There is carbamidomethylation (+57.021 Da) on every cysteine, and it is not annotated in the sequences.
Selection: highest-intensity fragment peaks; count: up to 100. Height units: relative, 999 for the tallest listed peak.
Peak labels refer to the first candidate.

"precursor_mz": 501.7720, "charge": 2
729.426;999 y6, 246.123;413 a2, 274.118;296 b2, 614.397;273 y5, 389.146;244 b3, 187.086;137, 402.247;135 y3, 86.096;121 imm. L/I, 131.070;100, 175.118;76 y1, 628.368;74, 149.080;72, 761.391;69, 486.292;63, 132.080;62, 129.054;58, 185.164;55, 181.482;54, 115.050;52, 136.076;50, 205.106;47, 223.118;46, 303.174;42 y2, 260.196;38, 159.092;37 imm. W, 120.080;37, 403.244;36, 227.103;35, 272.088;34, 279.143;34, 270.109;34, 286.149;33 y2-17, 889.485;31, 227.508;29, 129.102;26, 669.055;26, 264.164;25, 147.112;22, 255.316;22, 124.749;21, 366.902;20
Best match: SWDIVVQR - confident, 98%
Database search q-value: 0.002
Species: Homo sapiens
Measured neutral mass: 1001.529 Da
Stretches of unproven order: S1-W2, I4-V5

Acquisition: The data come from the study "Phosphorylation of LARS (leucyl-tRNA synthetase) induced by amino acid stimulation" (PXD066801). Source species: Homo sapiens. Experimental condition: strain: HEK293T; material: cells; genotype: overexpression of FLAG-tagged LARS; extract: anti-FLAG affinity purification, in-gel digest of LARS band. The digest was prepared with trypsin. The peptides were measured on Orbitrap Eclipse.